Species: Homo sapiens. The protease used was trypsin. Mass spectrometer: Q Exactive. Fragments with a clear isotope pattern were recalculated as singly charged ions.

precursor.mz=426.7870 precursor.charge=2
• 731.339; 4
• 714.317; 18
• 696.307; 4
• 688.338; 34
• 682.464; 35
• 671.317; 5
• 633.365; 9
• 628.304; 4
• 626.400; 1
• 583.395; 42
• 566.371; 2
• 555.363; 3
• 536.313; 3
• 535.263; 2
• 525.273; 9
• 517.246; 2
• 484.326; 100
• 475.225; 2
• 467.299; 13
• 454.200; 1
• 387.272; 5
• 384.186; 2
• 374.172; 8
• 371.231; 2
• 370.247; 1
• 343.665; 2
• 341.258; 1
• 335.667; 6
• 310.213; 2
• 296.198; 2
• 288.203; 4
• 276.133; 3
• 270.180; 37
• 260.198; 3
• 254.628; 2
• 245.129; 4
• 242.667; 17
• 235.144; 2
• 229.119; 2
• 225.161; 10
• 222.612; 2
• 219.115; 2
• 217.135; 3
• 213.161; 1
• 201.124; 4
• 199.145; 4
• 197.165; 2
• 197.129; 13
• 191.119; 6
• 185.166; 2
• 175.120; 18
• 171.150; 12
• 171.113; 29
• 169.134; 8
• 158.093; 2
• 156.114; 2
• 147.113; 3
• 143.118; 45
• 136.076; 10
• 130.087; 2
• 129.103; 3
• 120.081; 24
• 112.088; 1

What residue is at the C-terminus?
Arginine, symbol R.

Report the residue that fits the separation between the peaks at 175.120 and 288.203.
Peak-to-peak difference 113.083; matches leucine or isoleucine (L/I), residue mass 113.084.

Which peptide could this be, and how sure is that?
GLVVPVIR
Assignment confidence: 99%

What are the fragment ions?
175.120: y1, 288.203: y2, 387.272: y3, 484.326: y4, 242.667: y4++, 583.395: y5, 682.464: y6, 171.113: b2, 270.180: b3, 158.093: y1-NH3, 370.247: y3-NH3, 467.299: y4-NH3, 566.371: y5-NH3, 143.118: a2, 169.134: internal VP-CO, 171.150: internal VV-CO, 185.166: internal LV-CO, 197.129: internal VP, 199.145: internal VV, 213.161: internal LV, 296.198: internal VVP, 310.213: internal PVI, 112.088: immonium R-NH3

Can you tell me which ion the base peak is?
m/z 484.326 = y4; the last 4 residues (PVIR), charge 1+.

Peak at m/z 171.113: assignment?
The peak at m/z 171.113 is b2: the first 2 residues (GL), charge 1+.

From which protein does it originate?
Dihydrolipoyllysine-residue succinyltransferase component of 2-oxoglutarate dehydrogenase complex, mitochondrial (DLST, P36957), residues 326 to 333.

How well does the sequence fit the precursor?
Since the calculated m/z is 426.7869, the error works out to +0.2 ppm.